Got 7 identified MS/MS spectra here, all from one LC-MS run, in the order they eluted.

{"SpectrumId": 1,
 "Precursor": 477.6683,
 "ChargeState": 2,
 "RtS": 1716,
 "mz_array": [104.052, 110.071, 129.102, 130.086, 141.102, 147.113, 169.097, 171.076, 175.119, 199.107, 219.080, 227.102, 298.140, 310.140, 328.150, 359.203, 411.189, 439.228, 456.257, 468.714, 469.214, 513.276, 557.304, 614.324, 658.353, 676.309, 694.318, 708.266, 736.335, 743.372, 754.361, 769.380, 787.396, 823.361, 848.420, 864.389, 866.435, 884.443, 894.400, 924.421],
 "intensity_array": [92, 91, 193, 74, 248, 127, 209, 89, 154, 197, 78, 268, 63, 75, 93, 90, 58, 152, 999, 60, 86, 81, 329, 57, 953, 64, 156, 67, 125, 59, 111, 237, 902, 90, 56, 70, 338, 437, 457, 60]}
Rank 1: DMEDEC(+57.02)R (confidence 85%)
Protein: Uncharacterized protein (g.28025, A0A1B6EZP3)
Interpreted peaks:
  175.119 y1
  104.052 imm M
  219.080 a2
  708.266 y5
Another precursor seems to contribute: APETTPPSR [z=2] - b2 169.097, b3 298.140, y3 359.203, y4 456.257, y5 557.304, y6 658.353, y7 787.396, y8 884.443

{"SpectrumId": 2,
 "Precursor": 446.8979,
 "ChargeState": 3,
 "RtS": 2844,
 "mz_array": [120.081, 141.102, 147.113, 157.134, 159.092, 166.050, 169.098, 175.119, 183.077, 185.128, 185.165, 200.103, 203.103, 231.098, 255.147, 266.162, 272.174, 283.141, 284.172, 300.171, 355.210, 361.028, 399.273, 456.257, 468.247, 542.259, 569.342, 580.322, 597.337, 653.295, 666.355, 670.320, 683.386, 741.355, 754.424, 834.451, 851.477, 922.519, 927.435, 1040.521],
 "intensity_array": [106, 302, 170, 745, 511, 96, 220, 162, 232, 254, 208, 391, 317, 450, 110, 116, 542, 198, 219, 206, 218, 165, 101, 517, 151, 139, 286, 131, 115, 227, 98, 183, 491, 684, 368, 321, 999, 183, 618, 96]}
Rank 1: AQVLWAQEEHK (confidence 99%)
Interpreted peaks:
  741.355 y6
  927.435 y7
  159.092 imm W
  200.103 b2
  183.077 b2-17
  653.295 y5-17
  284.172 y2
  670.320 y5
  147.113 y1
  542.259 y4
  580.322 b5-18
  266.162 y2-18
  1040.521 y8

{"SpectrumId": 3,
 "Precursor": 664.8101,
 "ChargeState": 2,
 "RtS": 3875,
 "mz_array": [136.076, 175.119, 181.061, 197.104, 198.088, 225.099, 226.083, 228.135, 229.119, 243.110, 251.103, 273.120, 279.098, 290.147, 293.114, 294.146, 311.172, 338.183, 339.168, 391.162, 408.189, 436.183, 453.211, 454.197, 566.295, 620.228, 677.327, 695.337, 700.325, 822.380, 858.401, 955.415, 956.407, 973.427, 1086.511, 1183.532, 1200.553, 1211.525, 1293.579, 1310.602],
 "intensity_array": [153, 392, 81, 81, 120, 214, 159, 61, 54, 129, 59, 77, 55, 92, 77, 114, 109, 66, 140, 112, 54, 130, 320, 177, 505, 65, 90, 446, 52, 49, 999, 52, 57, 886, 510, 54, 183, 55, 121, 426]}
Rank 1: QNLDYELYDR (confidence 99%)
Interpreted peaks:
  858.401 y6
  973.427 y7
  1086.511 y8
  566.295 y4
  695.337 y5
  175.119 y1
  453.211 y3
  225.099 b2-18
  1200.553 y9
  454.197 b4-17
  226.083 b2-17
  136.076 imm Y
  339.168 b3-17
  436.183 y3-17
  243.110 b2
  290.147 y2
  677.327 y5-18
  293.114 int(YE)
  273.120 y2-17
  338.183 b3-18
  228.135 int(NL)
  251.103 int(DY-28)
  956.407 y7-17
  279.098 int(DY)
  229.119 int(LD)
  1183.532 y9-17
  955.415 y7-18

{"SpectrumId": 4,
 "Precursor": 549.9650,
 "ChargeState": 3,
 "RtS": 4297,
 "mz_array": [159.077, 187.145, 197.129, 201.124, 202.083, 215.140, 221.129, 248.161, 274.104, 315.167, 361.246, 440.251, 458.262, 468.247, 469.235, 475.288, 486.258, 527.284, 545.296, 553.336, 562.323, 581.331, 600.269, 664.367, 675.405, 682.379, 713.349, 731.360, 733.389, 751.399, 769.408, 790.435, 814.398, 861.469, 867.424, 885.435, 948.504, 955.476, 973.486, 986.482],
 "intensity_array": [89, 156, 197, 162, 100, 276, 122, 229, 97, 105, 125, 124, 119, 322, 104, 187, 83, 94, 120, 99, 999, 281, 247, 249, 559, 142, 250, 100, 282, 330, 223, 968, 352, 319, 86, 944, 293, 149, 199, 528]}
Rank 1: EIKDLTSADLSNLTK (confidence 99%)
Protein: Cytosol aminopeptidase domain-containing protein (g.36720, A0A1B6EUW7)
Interpreted peaks:
  562.323 y5
  790.435 y7
  675.405 y6
  751.399 b14^2+
  468.247 b4-18
  861.469 y8
  948.504 y9
  581.331 b5-18
  215.140 a2
  248.161 y2
  769.408 b7-18
  973.486 b9
  475.288 y4
  201.124 int(LS)
  955.476 b9-18
  682.379 b6-18
  361.246 y3
  545.296 y5-17
  458.262 y4-17
  315.167 int(LSN)
  469.235 b4-17
  202.083 int(SN)
  274.104 int(SAD)
  159.077 int(SA)
  486.258 b4
Another precursor seems to contribute: ITATLMMYR [z=2] - y4 600.269, y5 713.349, y6 814.398, y7 885.435, y8 986.482

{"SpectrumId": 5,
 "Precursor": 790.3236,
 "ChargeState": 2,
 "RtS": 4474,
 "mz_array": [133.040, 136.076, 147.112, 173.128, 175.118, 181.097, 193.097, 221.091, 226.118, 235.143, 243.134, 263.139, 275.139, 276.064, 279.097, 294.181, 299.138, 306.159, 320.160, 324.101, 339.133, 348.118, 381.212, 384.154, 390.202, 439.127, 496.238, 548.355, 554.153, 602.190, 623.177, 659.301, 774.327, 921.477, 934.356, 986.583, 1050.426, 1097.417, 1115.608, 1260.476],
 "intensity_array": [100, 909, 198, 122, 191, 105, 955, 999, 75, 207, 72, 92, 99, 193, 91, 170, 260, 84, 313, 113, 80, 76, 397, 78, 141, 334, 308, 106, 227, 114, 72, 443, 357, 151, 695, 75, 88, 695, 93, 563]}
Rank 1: GYVYYC(+57.02)DYDSFK (confidence 99%)
Interpreted peaks:
  221.091 b2
  193.097 a2
  136.076 imm Y
  934.356 y7
  1097.417 y8
  1260.476 y9
  659.301 y5
  381.212 y3
  774.327 y6
  439.127 int(YC(+57.02)D)
  320.160 b3
  496.238 y4
  554.153 int(C(+57.02)DYD)
  235.143 int(YV-28)
  147.112 y1
  276.064 int(C(+57.02)D)
  294.181 y2
  602.190 int(YYC(+57.02)D)
  324.101 int(YC(+57.02))
  263.139 int(YV)
  279.097 int(DY)

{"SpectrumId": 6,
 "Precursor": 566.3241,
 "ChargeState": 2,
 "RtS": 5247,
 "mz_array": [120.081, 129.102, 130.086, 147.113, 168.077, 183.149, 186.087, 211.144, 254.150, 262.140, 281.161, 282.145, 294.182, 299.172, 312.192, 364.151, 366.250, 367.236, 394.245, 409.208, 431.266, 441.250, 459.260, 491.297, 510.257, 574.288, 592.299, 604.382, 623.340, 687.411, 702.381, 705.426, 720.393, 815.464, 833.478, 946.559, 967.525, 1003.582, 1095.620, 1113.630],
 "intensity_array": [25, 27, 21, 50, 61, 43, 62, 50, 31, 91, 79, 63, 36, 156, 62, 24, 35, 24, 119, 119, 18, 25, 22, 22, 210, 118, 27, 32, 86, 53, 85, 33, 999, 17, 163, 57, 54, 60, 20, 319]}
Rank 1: QGLLPLTFDK (confidence 99%)
Protein: aconitate hydratase (g.37025, A0A1B6G2I2)
Interpreted peaks:
  720.393 y6
  510.257 y4
  833.478 y7
  299.172 b3
  409.208 y3
  394.245 b4-18
  574.288 int(PLTFD)
  262.140 y2
  623.340 y5
  702.381 y6-18
  281.161 b3-18
  282.145 b3-17
  186.087 b2
  312.192 int(PLT)
  168.077 b2-18
  1003.582 y9
  946.559 y8
  967.525 b9-18
  211.144 int(LP)
  147.113 y1
  183.149 int(LP-28)
  294.182 int(PLT-18)
  705.426 b7-18
  604.382 b6-18
  129.102 y1-18
  120.081 imm F
  364.151 int(TFD)
  459.260 int(PLTF)
  491.297 b5-18
  130.086 y1-17
  815.464 y7-18

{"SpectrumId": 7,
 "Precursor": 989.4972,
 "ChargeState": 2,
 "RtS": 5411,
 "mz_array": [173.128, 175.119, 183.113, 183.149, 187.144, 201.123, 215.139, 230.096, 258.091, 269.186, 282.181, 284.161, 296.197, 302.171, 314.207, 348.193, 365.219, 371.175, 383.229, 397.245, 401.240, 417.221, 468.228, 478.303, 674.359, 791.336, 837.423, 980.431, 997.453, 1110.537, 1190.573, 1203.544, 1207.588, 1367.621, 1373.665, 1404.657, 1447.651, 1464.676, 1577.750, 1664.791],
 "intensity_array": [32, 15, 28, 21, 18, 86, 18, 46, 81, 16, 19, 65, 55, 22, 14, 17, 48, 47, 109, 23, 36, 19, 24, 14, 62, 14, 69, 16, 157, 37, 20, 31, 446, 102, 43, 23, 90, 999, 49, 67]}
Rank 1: VTISLPC(+57.02)PIC(+57.02)YGSIQNR (confidence 99%)
Protein: ODAD1 central coiled coil region domain-containing protein (g.31973, A0A1B6H0E5)
Interpreted peaks:
  1464.676 y12
  1207.588 y10
  997.453 y8
  383.229 b4-18
  1367.621 y11
  1447.651 y12-17
  201.123 b2
  258.091 int(PC(+57.02))
  837.423 y7
  1664.791 y14
  284.161 int(TIS-18)
  674.359 y6
  296.197 b3-18
  1577.750 y13
  371.175 int(LPC(+57.02))
  230.096 int(PC(+57.02)-28)
  1110.537 y9
  401.240 b4
  173.128 a2
  183.113 b2-18
  468.228 int(LPC(+57.02)P)
  302.171 int(TIS)
  1190.573 y10-17
  417.221 y3
  215.139 int(TI)
  187.144 int(TI-28)
  980.431 y8-17
  175.119 y1
  314.207 b3

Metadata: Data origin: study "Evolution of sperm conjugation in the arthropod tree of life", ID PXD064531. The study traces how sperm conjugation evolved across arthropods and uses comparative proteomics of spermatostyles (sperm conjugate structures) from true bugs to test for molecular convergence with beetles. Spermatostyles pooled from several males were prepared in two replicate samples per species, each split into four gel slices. Experimental condition: organism: Cuerna striata; material: spermatostyles (pooled from several males); extract: SDS-PAGE gel slice, in-gel tryptic digest; fraction: gel slice 3. Enzyme: trypsin. The measurements were made on Orbitrap Fusion Lumos.